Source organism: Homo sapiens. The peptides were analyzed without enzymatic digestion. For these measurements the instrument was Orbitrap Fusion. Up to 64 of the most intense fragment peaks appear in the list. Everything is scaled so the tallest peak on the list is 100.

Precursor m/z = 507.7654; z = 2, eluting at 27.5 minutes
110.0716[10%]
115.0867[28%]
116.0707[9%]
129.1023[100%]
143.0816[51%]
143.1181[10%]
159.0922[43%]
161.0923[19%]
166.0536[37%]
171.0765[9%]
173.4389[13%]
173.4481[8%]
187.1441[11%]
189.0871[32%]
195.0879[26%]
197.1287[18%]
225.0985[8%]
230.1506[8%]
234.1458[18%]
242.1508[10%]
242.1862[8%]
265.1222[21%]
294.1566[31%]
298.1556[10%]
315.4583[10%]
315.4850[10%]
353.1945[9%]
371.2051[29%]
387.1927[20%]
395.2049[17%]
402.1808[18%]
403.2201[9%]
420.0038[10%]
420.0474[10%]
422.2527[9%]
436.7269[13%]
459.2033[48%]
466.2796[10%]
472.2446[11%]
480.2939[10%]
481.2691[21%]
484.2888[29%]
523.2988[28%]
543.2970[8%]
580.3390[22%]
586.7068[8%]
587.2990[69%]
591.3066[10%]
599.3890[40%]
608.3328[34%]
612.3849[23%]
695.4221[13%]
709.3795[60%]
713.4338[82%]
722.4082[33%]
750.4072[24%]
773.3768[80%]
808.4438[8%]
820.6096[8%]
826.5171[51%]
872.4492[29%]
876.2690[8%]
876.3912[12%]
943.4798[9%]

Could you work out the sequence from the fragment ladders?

The precursor's neutral mass is 1013.516 Da, given m/z 507.7654 and charge 2+.

For the y series, read from the C-terminus and start from water plus a proton (19.018):
y1 166.0536: +147.0358 = M(+15.99)
y2 265.1222: +99.0686 = V
y3 402.1808: +137.0586 = H
y4 459.2033: +57.0225 = G
y5 587.2990: +128.0957 = K
y6 773.3768: +186.0778 = W
y7 872.4492: +99.0724 = V
y8 943.4798: +71.0306 = A
Last y ion to MH+: 71.04 = A

Reading the b ions from the N-terminus, with a proton (1.007) as the start:
b2 143.0816: +142.0743 = possibly A + A
b3 242.1508: +99.0692 = V
b 750.4072: +508.2564 = residues not identified by this step
Step from the last b ion to MH+ less water: 246.11 = possibly M(+15.99) + V

We match the spectrum to AAVWKGHVM(+15.99), calculated mass 1013.512 Da.

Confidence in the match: near certain, 99%
Labelled peaks: 166.0536: y_1, 265.1222: y_2, 402.1808: y_3, 459.2033: y_4, 587.2990: y_5, 294.1566: y_5^2, 773.3768: y_6, 387.1927: y_6^2, 872.4492: y_7, 436.7269: y_7^2, 943.4798: y_8, 472.2446: y_8^2, 143.0816: b_2, 242.1508: b_3, 750.4072: b_7, 395.2049: y_4-64, 523.2988: y_5-64, 709.3795: y_6-64, 808.4438: y_7-64, 115.0867: a_2, 722.4082: a_7, 422.2527: internal-KGHV, 110.0716: immonium H, 159.0922: immonium W
Further peaks fit a co-eluting peptide: STITKIHSK (2+), giving 189.0871: b_2, 234.1458: y_2, 371.2051: y_3, 403.2201: b_4, 484.2888: y_4, 612.3849: y_5, 713.4338: y_6, 826.5171: y_7